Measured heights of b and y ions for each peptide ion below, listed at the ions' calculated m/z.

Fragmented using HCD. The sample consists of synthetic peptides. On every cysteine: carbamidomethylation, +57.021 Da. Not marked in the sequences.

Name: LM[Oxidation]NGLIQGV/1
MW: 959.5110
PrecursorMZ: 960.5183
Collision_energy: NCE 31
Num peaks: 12
118.086 3 y1
261.127 32 b2
303.166 18 y3
375.170 13 b3
416.250 10 y4
432.191 100 b4
529.334 1 y5
545.275 67 b5
658.359 17 b6
700.399 3 y7
786.418 8 b7
843.439 4 b8

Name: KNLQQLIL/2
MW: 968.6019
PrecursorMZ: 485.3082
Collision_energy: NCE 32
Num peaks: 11
132.102 29 y1
242.648 9 b4^2+
243.145 5 b2
245.186 20 y2
306.677 25 b5^2+
356.229 8 b3
363.219 6 b6^2+
484.288 27 b4
612.346 100 b5
725.430 84 b6
838.515 13 b7

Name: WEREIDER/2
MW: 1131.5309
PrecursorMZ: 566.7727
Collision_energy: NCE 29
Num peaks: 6
175.119 12 y1
304.162 100 y2
409.212 4 y6^2+
661.315 3 y5
829.384 88 b6
958.427 7 b7